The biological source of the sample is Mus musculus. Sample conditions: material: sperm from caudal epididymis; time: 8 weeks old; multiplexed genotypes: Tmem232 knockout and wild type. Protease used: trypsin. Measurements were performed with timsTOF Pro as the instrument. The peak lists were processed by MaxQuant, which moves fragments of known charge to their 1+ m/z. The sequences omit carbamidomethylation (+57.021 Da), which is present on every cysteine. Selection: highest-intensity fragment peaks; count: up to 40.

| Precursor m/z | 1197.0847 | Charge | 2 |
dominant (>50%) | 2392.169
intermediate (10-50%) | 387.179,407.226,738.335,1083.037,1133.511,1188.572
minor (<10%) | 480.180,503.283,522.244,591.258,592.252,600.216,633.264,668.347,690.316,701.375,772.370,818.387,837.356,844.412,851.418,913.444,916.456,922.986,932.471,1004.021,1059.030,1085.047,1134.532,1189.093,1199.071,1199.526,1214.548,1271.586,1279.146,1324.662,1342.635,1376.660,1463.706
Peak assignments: 407.226 y3 | 738.335 y6 | 844.412 b8 | 851.418 y7 | 913.444 b9-H2O | 1133.511 b11 | 1188.572 prec-NH3(2+)
First choice: SEVACLLASSDPLAQISEDKPY
Confidence: 0.60